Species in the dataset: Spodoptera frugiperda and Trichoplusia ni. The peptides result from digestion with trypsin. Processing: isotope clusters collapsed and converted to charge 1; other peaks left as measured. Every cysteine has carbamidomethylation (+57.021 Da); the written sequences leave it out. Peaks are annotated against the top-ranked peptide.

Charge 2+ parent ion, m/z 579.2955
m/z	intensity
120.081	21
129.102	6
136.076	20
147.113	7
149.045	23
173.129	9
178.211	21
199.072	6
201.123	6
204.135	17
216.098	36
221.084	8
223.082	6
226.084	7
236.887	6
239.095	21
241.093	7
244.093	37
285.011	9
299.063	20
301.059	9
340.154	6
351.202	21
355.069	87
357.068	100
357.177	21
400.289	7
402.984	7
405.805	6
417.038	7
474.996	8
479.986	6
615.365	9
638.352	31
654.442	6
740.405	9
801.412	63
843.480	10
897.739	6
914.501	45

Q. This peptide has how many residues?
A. Residue count: 10.

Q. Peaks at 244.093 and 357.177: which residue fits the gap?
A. Gap: 113.084 | Match: leucine or isoleucine (L/I) | Residue mass: 113.084

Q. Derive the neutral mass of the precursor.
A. Computed: 1156.576 Da. Method: (m/z − 1.00728) × 2.

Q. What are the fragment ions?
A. y7 = 801.412, y8 = 914.501, b2 = 244.093, a2 = 216.098, y6 = 638.352, y3 = 351.202, b3 = 357.177, immonium F = 120.081, immonium Y = 136.076, y2 = 204.135, int SL-CO = 173.129, b2-H2O = 226.084, y1 = 147.113, y1-H2O = 129.102, b3-NH3 = 340.154, int SL = 201.123

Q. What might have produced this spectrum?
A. NELYSSLFGK
Conf.: 0.99
Lower-ranked matches: none in contention

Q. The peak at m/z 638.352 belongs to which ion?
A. m/z 638.352 is identified as y6, representing the last 6 residues (SSLFGK), charge 1+.

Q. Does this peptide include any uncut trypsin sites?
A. No.